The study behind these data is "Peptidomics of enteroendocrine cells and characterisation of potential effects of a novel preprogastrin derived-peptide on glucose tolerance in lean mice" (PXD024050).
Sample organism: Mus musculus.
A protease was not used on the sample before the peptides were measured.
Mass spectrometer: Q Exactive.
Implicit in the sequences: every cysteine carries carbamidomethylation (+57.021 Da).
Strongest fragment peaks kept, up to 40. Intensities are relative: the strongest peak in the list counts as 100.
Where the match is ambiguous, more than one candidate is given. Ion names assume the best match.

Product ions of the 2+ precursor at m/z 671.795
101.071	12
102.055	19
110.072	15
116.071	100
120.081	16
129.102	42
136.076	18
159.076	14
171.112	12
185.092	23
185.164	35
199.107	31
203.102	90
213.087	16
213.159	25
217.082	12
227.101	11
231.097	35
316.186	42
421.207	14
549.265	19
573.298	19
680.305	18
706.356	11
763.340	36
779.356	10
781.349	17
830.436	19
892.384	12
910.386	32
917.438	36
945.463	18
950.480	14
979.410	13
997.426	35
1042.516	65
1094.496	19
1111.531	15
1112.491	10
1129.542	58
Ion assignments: 116.071 (y1 +P), 203.102 (y2 +S), 1112.491 (y10), 231.097 (b2 +TE), 779.356 (b7), 185.092 (y2-H2O), 997.426 (y9-H2O), 213.087 (b2-H2O), 892.384 (b8-H2O), 421.207 (int EPPP), 549.265 (int PPPEQ), 680.305 (int PPPEQM), 101.071 (imm(Q)), 102.055 (imm(E))
Leading candidate: TEPPPEQMTESP
ID confidence: probable, 90%
PTMs: none
Molecular formula: C56H87N13O23S
Intensity explained: 39%
Taxon: Mus musculus
Residues whose order the peaks leave open: T1-E2, P3-Q7, M8-E10